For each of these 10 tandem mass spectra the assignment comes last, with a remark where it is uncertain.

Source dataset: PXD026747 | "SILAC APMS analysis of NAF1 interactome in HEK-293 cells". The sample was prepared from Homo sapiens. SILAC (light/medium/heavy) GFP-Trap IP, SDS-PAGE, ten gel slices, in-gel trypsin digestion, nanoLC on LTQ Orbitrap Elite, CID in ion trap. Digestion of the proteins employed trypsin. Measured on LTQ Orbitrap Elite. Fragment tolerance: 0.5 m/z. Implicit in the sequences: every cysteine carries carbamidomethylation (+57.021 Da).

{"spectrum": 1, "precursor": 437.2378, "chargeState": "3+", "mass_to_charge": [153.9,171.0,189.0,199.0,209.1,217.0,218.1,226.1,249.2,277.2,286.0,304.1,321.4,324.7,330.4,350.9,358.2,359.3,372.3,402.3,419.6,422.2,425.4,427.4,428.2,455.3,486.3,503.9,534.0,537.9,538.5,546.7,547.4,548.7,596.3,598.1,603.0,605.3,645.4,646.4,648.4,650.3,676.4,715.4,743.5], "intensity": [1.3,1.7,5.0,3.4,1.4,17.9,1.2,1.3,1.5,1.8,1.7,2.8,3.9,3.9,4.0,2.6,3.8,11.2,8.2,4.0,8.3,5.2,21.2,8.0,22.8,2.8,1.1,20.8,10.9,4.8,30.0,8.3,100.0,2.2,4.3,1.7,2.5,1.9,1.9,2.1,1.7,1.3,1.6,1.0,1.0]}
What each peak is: 422.2 (y3 +QLR[Label:13C(6)]) | 324.7 (y5^2 +PE) | 455.3 (y7^2 +K[Label:2H(4)]E) | 503.9 (y8^2 +P) | 547.4 (y9^2 +S) | 217.0 (b2 +SE) | 304.1 (b3 +S) | 538.5 (y9-H2O^2) | 359.3 (y9-H2O^3) | 603.0 (y10-H2O^2) | 199.0 (b2-H2O) | 189.0 (a2)
Peptide candidates:
#1 SESPK[Label:2H(4)]EPEQLR[Label:13C(6)] | 99%
Explained intensity: 59%

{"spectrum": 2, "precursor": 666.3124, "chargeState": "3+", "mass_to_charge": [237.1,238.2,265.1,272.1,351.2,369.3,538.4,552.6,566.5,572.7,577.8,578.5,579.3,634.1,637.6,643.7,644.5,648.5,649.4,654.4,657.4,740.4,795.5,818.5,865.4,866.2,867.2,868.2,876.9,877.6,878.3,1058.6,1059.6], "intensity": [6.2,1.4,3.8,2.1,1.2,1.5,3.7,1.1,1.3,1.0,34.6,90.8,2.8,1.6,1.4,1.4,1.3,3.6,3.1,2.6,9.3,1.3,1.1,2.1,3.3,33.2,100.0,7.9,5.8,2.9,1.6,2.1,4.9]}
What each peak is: 877.6 (y8) | 818.5 (y15^2) | 867.2 (y16^2 +P) | 578.5 (y16^3) | 265.1 (b2 +TY) | 865.4 (b16-H2O^2) | 237.1 (a2)
Peptide candidates:
#1 TYPGVMHSSCPQEMAAVK[Label:2H(4)] | 80%
#2 something else | 20%

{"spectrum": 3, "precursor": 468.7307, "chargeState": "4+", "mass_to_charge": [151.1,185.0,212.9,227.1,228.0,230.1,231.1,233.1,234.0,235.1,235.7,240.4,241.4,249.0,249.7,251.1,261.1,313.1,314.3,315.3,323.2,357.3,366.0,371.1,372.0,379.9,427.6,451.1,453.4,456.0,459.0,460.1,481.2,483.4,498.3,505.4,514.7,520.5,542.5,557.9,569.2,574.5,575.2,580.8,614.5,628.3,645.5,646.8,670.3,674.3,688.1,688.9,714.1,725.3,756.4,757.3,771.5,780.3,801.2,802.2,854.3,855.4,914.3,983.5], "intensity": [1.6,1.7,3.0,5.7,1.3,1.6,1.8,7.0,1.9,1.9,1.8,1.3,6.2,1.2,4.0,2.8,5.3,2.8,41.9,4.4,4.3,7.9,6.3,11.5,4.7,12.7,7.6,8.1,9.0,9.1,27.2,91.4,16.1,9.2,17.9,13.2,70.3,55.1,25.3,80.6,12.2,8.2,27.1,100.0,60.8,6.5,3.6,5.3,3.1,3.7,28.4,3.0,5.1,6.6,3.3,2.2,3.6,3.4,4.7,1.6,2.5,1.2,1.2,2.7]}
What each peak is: 314.3 (y2 +YK[Label:2H(4)]) | 854.3 (y6) | 983.5 (y7 +E) | 557.9 (y8^2 +M) | 614.5 (y9^2 +L) | 688.1 (y10^2 +F) | 459.0 (y10^3) | 756.4 (y11^2 +H) | 542.5 (y12^3 +L) | 498.3 (b4) | 249.7 (b4^2) | 645.5 (b5 +F) | 379.9 (b6^2 +L) | 646.8 (b10^2) | 520.5 (b12^3 +HE) | 483.4 (y7-H2O^2) | 481.2 (b4-NH3) | 628.3 (b5-NH3) | 580.8 (y13^3 or b9-H2O^2) | 855.4 (y6 iso1)
Peptide candidates:
#1 K[Label:2H(4)]DLHFLMECNHEYK[Label:2H(4)] | 99%
Explained intensity: 57% | Protein's organism: Homo sapiens

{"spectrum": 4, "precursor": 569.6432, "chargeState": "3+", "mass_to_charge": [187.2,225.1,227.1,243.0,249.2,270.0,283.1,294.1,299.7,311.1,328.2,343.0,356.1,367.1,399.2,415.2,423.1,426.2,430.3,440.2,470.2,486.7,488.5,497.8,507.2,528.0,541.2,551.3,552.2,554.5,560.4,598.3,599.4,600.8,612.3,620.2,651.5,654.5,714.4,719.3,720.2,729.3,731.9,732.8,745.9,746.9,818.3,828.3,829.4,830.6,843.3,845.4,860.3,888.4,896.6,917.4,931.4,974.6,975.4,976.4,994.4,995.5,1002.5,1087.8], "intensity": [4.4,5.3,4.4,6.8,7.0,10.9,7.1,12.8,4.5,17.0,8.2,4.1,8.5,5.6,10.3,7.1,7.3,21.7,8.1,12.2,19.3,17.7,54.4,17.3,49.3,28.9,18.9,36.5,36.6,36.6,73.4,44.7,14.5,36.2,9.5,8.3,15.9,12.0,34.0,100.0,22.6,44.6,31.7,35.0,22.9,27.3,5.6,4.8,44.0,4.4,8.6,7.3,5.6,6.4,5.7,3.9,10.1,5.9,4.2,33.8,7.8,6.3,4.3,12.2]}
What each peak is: 507.2 (y5) | 719.3 (y13^2) | 270.0 (b3 +GLV) | 845.4 (b8) | 974.6 (b9 +E) | 1087.8 (b10 +I) | 600.8 (b11^2 +L) | 440.2 (a5) | 620.2 (y6 or y11^2) | 975.4 (b9 iso1)
Peptide candidates:
#1 GLVPTDYVEILPSDGK[Label:2H(4)] | 60%
#2 something else | 40%

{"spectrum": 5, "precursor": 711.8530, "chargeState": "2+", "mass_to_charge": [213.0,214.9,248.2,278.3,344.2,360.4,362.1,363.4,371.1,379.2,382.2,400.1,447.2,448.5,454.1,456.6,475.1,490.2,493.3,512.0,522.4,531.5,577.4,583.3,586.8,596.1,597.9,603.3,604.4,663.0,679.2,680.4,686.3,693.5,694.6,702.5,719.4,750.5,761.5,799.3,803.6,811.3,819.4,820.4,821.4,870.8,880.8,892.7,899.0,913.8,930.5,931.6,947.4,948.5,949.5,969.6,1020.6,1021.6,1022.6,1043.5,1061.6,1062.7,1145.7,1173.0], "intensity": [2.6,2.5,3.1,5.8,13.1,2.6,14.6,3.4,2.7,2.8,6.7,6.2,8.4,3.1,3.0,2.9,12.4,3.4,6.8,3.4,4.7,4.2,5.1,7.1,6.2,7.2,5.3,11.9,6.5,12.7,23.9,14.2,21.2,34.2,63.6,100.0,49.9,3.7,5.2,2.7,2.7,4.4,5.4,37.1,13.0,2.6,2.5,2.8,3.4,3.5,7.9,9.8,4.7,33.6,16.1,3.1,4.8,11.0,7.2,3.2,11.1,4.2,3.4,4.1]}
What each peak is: 278.3 (y2 +PR[Label:13C(6)]) | 379.2 (y3 +T) | 493.3 (y4 +N) | 719.4 (y6 +PE) | 820.4 (y7 +T) | 948.5 (y8 +Q) | 1061.6 (y9 +I) | 362.1 (b3 +MTE) | 603.3 (b5 +IQ) | 1043.5 (y9-H2O) | 344.2 (b3-H2O) | 686.3 (b6-H2O) | 447.2 (a4) | 475.1 (b4 or y8^2) | 702.5 (parent-H2O^2) | 821.4 (y7 iso1) | 949.5 (y8 iso1) | 1062.7 (y9 iso1)
Peptide candidates:
#1 MTEIQTPENTPR[Label:13C(6)] | 99%
Explained intensity: 52% | Protein's organism: Homo sapiens

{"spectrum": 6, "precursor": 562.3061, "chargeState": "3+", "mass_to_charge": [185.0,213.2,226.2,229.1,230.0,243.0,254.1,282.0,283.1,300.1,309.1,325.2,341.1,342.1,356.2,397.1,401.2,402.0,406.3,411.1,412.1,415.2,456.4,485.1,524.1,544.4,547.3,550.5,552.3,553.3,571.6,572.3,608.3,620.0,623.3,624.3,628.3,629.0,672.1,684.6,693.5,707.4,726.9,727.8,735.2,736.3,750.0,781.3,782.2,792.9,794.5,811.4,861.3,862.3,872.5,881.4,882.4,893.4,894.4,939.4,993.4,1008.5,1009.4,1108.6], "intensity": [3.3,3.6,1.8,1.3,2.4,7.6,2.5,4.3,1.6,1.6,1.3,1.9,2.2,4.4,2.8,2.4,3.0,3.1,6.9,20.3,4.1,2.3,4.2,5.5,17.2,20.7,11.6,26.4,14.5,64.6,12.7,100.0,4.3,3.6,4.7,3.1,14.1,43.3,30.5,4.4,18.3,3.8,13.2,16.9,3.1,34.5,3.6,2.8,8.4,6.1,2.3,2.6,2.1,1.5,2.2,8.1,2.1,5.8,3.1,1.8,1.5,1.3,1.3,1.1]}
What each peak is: 544.4 (y4) | 524.1 (y8^2) | 572.3 (y9^2 +P) | 629.0 (y10^2 +L) | 750.0 (y12^2 +LE) | 300.1 (b3 +EGL) | 571.6 (b10^2) | 411.1 (b4-H2O) | 412.1 (b4-H2O iso1)
Peptide candidates:
#1 EGLELPEDEEEK[Label:2H(4)]K[Label:2H(4)]K[Label:2H(4)] | 99%
Explained intensity: 36%

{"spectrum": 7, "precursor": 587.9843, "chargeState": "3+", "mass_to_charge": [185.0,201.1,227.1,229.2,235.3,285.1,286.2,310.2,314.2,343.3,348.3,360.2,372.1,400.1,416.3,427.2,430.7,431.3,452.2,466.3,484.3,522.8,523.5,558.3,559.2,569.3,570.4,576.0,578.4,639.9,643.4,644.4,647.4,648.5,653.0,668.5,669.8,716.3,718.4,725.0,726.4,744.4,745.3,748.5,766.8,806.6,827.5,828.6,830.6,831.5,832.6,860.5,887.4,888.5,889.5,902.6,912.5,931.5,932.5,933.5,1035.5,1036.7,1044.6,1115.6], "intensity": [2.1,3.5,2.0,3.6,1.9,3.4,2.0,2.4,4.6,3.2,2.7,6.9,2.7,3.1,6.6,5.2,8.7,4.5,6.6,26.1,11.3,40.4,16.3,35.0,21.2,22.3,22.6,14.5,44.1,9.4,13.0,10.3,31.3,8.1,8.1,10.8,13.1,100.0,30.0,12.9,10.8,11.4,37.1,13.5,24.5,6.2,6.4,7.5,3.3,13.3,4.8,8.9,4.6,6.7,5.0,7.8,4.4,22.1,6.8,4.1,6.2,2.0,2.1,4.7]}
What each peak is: 314.2 (y2 +YK[Label:2H(4)]) | 427.2 (y3 +I) | 484.3 (y4 +G) | 647.4 (y5 +Y) | 718.4 (y6 +A) | 831.5 (y7 +L) | 416.3 (y7^2) | 902.6 (y8 +A) | 860.5 (b8) | 430.7 (b8^2) | 931.5 (b9 +A) | 1044.6 (b10 +L) | 522.8 (b10^2) | 1115.6 (b11 +A) | 558.3 (b11^2) | 639.9 (b12^2 +Y) | 668.5 (b13^2 +G) | 725.0 (b14^2 +I) | 806.6 (b15^2 +Y) | 578.4 (y11-H2O^2) | 227.1 (b2-H2O) | 744.4 (b7-NH3) | 466.3 (b9^2 or y4-H2O) | 716.3 (b14-H2O^2 or b14-NH3^2) | 648.5 (y5 iso1) | 832.6 (y7 iso1) | 932.5 (b9 iso1)
Peptide candidates:
#1 LMNETTAVALAYGIYK[Label:2H(4)] | 90%
Explained intensity: 59%

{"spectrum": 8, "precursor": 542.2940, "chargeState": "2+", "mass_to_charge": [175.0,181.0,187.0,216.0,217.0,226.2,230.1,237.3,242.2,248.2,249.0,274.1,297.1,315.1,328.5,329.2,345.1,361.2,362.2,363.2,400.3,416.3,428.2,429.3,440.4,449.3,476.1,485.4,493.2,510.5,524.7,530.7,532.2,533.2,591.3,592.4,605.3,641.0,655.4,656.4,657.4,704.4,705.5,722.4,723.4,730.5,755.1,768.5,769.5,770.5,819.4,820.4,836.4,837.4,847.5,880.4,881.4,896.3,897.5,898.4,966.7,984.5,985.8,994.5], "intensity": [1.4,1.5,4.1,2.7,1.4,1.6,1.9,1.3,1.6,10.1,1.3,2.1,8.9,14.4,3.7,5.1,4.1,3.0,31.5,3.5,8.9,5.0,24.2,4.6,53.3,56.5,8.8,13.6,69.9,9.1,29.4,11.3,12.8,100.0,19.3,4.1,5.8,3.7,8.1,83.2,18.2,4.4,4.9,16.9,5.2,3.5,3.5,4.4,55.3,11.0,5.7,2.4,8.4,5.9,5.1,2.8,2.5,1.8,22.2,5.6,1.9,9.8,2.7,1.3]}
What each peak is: 248.2 (y2 +PK[Label:2H(4)]) | 362.2 (y3 +N) | 493.2 (y4 +M) | 656.4 (y5 +Y) | 769.5 (y6 +L) | 897.5 (y7 +Q) | 449.3 (y7^2) | 984.5 (y8 +S) | 187.0 (b2 +VS) | 315.1 (b3 +Q) | 428.2 (b4 +L) | 591.3 (b5 +Y) | 722.4 (b6 +M) | 836.4 (b7 +N) | 345.1 (y3-NH3) | 880.4 (y7-NH3) | 297.1 (b3-H2O) | 704.4 (b6-H2O) | 819.4 (b7-NH3) | 400.3 (a4) | 533.2 (parent-H2O^2) | 363.2 (y3 iso1) | 429.3 (b4 iso1) | 592.4 (b5 iso1) | 657.4 (y5 iso1) | 723.4 (b6 iso1) | 770.5 (y6 iso1) | 820.4 (b7-NH3 iso1) | 898.4 (y7 iso1)
Peptide candidates:
#1 VSQLYMNPK[Label:2H(4)] | 99%
Explained intensity: 73% | Protein's organism: Homo sapiens

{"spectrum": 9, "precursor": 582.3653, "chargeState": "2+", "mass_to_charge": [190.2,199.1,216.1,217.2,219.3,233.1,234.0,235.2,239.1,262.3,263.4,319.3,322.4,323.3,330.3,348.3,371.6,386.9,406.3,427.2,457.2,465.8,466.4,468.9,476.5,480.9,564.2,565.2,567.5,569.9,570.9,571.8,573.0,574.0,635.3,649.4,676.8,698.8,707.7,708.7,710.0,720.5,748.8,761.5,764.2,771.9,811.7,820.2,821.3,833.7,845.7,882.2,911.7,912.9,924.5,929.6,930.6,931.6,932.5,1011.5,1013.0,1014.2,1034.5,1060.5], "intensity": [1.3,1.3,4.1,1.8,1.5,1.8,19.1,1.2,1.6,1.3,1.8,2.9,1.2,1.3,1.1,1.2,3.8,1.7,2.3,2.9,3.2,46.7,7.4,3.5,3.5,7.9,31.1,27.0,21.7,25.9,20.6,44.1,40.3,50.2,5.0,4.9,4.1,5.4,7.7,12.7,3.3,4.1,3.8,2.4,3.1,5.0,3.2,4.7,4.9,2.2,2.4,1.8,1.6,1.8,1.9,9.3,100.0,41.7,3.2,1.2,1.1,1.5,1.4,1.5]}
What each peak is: 319.3 (y3 +PAK[Label:2H(4)]) | 649.4 (y6 +TTQ) | 720.5 (y7 +A) | 833.7 (y8 +L) | 930.6 (y9 +P) | 465.8 (y9^2) | 234.0 (b2 +TK[Label:2H(4)]) | 845.7 (b8) | 216.1 (b2-H2O) | 427.2 (b4-NH3) | 931.6 (y9 iso1)
Peptide candidates:
#1 TK[Label:2H(4)]PLATTQPAK[Label:2H(4)] | 98%
Explained intensity: 36% | Protein's organism: Homo sapiens

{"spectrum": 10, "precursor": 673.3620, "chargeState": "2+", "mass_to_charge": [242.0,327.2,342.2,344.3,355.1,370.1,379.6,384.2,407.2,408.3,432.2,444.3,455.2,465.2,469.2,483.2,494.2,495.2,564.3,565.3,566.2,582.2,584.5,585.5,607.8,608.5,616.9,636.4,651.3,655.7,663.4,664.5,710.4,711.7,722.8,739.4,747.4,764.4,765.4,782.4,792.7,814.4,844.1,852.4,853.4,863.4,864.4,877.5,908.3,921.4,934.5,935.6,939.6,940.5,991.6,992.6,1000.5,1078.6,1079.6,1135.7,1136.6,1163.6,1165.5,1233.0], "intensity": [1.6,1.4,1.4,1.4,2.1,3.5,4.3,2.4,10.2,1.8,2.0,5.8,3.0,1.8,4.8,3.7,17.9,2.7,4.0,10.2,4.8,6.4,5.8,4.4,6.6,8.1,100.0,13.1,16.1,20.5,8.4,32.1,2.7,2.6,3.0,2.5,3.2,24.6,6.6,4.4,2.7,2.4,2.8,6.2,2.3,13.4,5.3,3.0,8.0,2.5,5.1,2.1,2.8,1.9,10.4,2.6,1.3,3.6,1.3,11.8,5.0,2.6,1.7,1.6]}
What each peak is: 407.2 (y3 +PER[Label:13C(6)]) | 494.2 (y4 +S) | 565.3 (y5 +A) | 636.4 (y6 +A) | 764.4 (y7 +Q) | 863.4 (y8 +V) | 934.5 (y9 +A) | 991.6 (y10 +G) | 1078.6 (y11 +S) | 1135.7 (y12 +G) | 616.9 (y13^2 +P) | 355.1 (b4) | 483.2 (b6 +GA) | 582.2 (b7 +V) | 710.4 (b8 +Q) | 852.4 (b10 +AA) | 939.6 (b11 +S) | 1165.5 (b13 +PE) | 747.4 (y7-NH3) | 465.2 (b6-H2O) | 564.3 (b7-H2O) | 921.4 (b11-H2O) | 384.2 (a5) | 455.2 (a6) | 664.5 (parent-H2O^2) | 408.3 (y3 iso1) | 495.2 (y4 iso1) | 566.2 (y5 iso1) | 765.4 (y7 iso1) | 853.4 (b10 iso1) | 864.4 (y8 iso1) | 935.6 (y9 iso1) | 940.5 (b11 iso1) | 992.6 (y10 iso1) | 1079.6 (y11 iso1) | 1136.6 (y12 iso1)
Peptide candidates:
#1 LPGSGAVQAASPER[Label:13C(6)] | 99%
Explained intensity: 71% | Protein's organism: Homo sapiens